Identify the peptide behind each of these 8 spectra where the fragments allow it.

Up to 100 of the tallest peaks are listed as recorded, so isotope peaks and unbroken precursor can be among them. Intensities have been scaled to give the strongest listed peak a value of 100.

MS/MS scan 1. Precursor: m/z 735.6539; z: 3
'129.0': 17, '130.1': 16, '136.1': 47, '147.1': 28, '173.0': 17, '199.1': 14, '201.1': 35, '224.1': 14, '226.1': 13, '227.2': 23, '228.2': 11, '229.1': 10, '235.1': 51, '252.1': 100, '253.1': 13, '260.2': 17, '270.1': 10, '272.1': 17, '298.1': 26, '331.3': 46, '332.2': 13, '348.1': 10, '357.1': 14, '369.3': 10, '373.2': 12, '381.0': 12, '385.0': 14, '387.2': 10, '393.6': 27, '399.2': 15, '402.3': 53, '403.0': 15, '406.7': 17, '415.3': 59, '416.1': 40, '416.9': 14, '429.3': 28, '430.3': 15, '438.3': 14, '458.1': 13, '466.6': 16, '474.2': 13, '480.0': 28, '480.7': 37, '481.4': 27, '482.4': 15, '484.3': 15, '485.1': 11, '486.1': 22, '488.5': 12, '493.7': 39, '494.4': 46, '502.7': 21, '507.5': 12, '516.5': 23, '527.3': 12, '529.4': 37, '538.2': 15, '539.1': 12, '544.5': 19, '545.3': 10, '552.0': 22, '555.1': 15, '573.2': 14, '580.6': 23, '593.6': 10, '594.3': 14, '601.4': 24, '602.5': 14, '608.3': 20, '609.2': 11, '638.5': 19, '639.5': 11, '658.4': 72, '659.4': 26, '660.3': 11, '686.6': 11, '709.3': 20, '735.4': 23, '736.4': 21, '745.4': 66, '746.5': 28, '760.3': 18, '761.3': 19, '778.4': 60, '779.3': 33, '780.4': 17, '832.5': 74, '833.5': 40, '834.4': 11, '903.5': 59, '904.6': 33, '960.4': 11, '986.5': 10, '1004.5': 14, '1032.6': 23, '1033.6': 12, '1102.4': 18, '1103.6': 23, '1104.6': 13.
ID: NHPGSDTS[Phospho]PEAEASSGGGGVALK
Estimated confidence: strong
Not ruled out: NHPGSDT[Phospho]SPEAEASSGGGGVALK - very weak
The peaks do not settle the modification site.
Modifications: phosphorylation on S8; Precursor mass error: +0.7 ppm; Stretches of unproven order: N1-H2, P3-D6, S8-E10
Fragment matches under the best match: {"147.1": "y1", "224.1": "a2", "235.1": "b2-NH3", "252.1": "b2", "260.2": "y2", "331.3": "y3", "430.3": "y4", "438.3": "b9-H3PO4^2", "502.7": "b10-H3PO4^2", "544.5": "y6", "601.4": "y7", "608.3": "b6", "638.5": "b13-H3PO4^2", "658.4": "y8", "659.4": "y8 M+1", "709.3": "b7", "745.4": "y9", "746.5": "y9 M+1", "778.4": "b8-H3PO4", "779.3": "b8-H3PO4 M+1", "832.5": "y10", "833.5": "y10 M+1", "903.5": "y11", "904.6": "y11 M+1", "1032.6": "y12", "1033.6": "y12 M+1", "1102.4": "b10", "1103.6": "y13", "1104.6": "y13 M+1"}

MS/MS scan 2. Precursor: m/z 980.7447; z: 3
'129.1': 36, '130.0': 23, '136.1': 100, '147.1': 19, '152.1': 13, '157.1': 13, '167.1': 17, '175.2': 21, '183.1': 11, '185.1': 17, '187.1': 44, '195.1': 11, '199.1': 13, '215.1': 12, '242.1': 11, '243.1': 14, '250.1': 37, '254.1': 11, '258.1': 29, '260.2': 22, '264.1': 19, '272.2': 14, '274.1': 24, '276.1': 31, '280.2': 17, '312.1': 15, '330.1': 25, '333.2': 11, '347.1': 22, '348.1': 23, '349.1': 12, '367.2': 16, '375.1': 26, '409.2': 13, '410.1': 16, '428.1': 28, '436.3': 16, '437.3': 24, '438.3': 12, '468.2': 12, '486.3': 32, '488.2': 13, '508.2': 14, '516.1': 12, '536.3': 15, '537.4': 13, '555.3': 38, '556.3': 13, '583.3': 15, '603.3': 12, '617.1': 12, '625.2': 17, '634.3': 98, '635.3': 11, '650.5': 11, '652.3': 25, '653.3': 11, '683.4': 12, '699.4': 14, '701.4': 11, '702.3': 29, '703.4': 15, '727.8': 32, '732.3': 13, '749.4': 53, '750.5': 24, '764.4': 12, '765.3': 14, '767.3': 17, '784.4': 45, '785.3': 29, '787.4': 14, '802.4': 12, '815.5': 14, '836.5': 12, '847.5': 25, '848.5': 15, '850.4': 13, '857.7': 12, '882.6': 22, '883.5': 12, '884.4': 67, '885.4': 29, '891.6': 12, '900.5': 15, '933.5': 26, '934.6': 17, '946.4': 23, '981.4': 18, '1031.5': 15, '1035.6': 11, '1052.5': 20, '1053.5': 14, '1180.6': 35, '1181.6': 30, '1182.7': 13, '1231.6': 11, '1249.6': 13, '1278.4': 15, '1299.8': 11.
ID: DVSDERLS[Phospho]PAKSPS[Phospho]LS[Phospho]PSPPS[Phospho]PIEK
Estimated confidence: weak
Not ruled out: DVSDERLS[Phospho]PAKS[Phospho]PSLS[Phospho]PSPPS[Phospho]PIEK - very weak; DVSDERLS[Phospho]PAKS[Phospho]PS[Phospho]LSPSPPS[Phospho]PIEK - very weak; DVSDERLSPAKS[Phospho]PS[Phospho]LS[Phospho]PSPPS[Phospho]PIEK - very weak
The peaks do not settle the modification site.
Fragment matches under the best match: {"129.1": "y1-H2O", "147.1": "y1", "187.1": "a2", "215.1": "b2", "258.1": "y2-H2O", "274.1": "a3", "276.1": "y2", "486.3": "y4", "555.3": "y5-H3PO4", "556.3": "y5-H3PO4 M+1", "634.3": "b12-H3PO4^2", "652.3": "y6-H3PO4", "702.3": "b6", "703.4": "b6 M+1", "732.3": "y6-H2O or b13^2", "749.4": "y7-H3PO4", "815.5": "b7 or b14^2", "836.5": "y8-H3PO4", "847.5": "y7", "848.5": "y7 M+1", "882.6": "y16-H3PO4^2", "884.4": "b8-H3PO4", "885.4": "b8-H3PO4 M+1", "933.5": "y9-H3PO4", "1031.5": "y9", "1052.5": "b10-H3PO4", "1053.5": "b10-H3PO4 M+1", "1180.6": "b11-H3PO4", "1181.6": "b11-H3PO4 M+1", "1278.4": "b11"}

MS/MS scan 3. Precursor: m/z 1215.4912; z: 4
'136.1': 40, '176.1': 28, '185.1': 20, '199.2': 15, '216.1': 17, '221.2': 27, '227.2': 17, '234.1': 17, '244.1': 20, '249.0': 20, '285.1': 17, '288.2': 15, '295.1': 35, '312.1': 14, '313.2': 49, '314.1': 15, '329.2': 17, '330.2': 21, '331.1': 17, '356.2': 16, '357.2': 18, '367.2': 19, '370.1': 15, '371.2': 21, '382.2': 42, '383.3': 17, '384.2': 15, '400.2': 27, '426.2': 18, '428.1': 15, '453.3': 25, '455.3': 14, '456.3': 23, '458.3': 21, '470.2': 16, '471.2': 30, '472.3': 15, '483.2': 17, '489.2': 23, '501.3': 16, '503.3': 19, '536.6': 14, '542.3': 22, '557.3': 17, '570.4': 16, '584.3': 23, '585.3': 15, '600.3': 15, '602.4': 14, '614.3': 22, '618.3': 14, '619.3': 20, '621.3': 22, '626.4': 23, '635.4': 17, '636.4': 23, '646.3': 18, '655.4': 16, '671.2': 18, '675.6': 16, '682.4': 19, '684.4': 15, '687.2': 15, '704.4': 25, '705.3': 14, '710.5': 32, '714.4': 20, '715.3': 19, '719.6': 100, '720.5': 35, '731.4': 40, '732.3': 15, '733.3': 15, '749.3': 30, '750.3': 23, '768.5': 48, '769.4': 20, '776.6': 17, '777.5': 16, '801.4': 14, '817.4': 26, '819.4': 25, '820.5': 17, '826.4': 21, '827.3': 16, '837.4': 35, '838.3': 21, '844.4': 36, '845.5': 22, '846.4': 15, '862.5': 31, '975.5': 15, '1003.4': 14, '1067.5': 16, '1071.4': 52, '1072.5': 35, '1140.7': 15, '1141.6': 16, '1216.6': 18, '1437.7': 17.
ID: not identified

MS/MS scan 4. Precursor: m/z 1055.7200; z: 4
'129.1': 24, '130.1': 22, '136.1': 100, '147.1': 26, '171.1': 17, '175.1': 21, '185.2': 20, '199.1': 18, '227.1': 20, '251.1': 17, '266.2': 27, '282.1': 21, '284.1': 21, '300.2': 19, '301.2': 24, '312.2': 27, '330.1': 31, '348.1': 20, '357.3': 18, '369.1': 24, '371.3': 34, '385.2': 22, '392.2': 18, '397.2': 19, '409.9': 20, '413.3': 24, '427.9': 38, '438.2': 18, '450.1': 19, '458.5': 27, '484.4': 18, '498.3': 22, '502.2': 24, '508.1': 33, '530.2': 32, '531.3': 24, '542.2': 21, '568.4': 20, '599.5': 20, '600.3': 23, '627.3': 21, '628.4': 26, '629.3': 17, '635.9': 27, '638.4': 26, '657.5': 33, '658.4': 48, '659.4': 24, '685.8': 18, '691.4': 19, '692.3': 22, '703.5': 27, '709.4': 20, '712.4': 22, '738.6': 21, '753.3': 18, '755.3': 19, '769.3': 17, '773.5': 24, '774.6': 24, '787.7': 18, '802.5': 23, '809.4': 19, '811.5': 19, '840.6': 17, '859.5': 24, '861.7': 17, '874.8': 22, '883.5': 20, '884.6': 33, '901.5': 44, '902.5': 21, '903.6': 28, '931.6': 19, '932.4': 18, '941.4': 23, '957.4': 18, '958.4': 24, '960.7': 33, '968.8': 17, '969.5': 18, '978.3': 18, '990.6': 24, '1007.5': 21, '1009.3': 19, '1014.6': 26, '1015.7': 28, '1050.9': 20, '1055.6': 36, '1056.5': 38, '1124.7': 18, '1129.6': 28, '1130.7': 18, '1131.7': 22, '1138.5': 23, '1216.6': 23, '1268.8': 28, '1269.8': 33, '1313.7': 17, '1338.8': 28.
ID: unidentified

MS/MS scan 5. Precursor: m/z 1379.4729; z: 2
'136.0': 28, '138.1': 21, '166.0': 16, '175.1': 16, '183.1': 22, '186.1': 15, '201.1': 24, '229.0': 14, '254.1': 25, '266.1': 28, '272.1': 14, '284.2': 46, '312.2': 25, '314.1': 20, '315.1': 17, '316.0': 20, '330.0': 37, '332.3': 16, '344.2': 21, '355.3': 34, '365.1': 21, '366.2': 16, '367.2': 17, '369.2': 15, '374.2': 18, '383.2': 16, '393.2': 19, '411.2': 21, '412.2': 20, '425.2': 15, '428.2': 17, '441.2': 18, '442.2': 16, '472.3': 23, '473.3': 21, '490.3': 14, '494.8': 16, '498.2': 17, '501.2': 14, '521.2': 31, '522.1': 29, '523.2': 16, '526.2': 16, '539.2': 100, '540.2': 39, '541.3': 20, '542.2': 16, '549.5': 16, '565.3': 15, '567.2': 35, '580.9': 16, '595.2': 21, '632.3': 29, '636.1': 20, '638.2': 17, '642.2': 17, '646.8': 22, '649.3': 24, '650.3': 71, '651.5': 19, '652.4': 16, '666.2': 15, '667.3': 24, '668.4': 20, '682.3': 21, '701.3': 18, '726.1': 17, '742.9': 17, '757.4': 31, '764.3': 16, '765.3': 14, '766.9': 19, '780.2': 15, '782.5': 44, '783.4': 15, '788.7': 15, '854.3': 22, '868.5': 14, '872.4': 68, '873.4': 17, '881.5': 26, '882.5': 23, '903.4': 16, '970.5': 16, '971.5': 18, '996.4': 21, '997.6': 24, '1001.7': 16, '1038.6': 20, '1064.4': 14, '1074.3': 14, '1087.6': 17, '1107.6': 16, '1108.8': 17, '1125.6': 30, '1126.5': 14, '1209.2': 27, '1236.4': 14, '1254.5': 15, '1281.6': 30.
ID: EADIDS[Phospho]S[Phospho]DES[Phospho]DVEEDVDQPSAHK picked at isotope +1
Estimated confidence: very strong
Not ruled out: nothing close
Modifications: phosphorylation on S6, phosphorylation on S7 and phosphorylation on S10; Stretches of unproven order: E1-A2, I4-V12, H22-K23
Fragment matches: {"183.1": "b2-H2O", "201.1": "b2", "284.2": "y2", "316.0": "b3", "355.3": "y3", "411.2": "b4-H2O", "442.2": "y4", "526.2": "b5-H2O", "539.2": "y5", "540.2": "y5 M+1", "650.3": "y6-NH3", "651.5": "y6-NH3 M+1", "667.3": "y6", "780.2": "b7-H3PO4", "782.5": "y7", "783.4": "y7 M+1", "881.5": "y8", "996.4": "y9", "1107.6": "y18^2 or y10-H2O", "1125.6": "y10", "1126.5": "y10 M+1", "1254.5": "y11"}

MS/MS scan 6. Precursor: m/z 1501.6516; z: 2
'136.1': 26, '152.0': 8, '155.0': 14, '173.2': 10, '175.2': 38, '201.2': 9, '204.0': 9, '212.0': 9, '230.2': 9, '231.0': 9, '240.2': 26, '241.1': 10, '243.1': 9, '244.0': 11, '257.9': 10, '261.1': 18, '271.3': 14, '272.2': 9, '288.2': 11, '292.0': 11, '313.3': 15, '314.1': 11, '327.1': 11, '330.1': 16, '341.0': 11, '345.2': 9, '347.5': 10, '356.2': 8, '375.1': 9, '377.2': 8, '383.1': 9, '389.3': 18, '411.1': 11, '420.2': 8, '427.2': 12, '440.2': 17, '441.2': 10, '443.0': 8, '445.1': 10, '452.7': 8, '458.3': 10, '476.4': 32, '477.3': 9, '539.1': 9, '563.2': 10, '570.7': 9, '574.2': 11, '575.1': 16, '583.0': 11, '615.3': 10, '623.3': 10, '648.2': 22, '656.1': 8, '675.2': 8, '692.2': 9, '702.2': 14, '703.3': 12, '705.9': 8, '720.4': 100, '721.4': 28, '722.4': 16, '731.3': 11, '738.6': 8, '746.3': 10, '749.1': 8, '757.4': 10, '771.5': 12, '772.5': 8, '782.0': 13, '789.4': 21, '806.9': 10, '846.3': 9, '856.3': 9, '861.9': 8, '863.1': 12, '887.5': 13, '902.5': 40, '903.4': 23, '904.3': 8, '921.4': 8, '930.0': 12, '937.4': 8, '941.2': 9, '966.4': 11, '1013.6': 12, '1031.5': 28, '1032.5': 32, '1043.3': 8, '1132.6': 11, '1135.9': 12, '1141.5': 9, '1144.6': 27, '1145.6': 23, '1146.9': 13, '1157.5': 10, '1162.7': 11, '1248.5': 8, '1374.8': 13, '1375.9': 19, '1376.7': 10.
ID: no peptide assigned

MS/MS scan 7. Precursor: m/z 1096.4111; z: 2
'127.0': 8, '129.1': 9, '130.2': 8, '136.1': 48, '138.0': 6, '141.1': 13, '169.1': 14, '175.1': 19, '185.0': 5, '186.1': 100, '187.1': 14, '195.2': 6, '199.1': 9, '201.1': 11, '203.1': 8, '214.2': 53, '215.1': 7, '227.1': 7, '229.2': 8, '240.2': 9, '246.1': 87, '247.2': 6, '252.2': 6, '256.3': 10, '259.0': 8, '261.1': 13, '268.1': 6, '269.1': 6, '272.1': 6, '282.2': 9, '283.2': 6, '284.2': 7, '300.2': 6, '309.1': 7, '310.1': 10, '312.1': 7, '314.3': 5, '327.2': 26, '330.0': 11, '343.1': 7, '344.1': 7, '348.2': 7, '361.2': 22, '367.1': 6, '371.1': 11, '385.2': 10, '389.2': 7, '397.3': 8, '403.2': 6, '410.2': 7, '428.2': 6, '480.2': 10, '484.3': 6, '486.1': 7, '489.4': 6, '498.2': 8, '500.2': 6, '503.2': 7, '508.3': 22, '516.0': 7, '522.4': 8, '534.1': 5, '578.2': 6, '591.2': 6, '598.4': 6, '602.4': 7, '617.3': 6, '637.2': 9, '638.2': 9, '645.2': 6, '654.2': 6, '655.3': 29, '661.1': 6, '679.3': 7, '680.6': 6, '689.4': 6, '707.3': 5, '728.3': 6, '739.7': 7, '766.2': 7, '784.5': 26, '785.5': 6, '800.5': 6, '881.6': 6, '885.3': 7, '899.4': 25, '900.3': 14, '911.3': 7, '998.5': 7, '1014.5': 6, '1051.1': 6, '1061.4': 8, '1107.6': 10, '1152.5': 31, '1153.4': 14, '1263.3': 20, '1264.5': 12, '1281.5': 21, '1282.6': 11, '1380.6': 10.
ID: NVLSDS[Phospho]VESS[Phospho]DDEFFDAR
Estimated confidence: very weak
Not ruled out: NVLS[Phospho]DSVES[Phospho]SDDEFFDAR - very weak; NVLSDS[Phospho]VES[Phospho]SDDEFFDAR - very weak; NVLS[Phospho]DSVESS[Phospho]DDEFFDAR - very weak
The peaks do not settle the modification site.
Fragment matches under the best match: {"175.1": "y1", "186.1": "a2", "214.2": "b2", "229.2": "y2-NH3", "246.1": "y2", "309.1": "b3-H2O", "310.1": "b3-NH3", "327.2": "b3", "343.1": "y3-H2O", "361.2": "y3", "397.3": "b4-NH3", "508.3": "y4", "598.4": "b6-H3PO4", "638.2": "y5-NH3", "655.3": "y5", "679.3": "b6-NH3", "784.5": "y6", "785.5": "y6 M+1", "899.4": "y7", "900.3": "y7 M+1", "1014.5": "y8"}

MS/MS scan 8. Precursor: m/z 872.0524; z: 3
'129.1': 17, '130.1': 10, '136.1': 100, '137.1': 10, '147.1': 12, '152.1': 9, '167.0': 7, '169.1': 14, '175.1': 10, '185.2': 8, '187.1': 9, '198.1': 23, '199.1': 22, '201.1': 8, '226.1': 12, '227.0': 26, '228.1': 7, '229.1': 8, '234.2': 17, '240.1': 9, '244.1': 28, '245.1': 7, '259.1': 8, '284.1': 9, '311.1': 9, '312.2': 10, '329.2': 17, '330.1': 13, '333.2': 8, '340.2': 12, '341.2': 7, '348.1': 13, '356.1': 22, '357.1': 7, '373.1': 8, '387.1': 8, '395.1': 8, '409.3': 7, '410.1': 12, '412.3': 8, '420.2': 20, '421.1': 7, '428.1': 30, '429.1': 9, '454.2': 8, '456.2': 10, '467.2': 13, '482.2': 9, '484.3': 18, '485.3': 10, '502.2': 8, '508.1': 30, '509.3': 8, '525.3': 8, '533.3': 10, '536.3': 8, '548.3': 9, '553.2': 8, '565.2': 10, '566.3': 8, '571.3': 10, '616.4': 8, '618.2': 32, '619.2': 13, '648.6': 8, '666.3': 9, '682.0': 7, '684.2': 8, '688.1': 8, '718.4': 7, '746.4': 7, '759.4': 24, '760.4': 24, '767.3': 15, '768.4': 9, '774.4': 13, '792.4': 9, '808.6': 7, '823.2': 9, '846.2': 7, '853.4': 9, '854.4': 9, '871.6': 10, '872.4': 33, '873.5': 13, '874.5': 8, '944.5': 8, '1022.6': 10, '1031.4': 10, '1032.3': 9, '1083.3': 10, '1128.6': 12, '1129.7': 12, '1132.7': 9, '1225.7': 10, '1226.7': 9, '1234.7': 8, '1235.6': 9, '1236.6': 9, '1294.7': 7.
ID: unidentified

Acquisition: Sample species: Mus musculus. These spectra were measured on Orbitrap Fusion Lumos. Fragment m/z values are accurate only to about 0.5.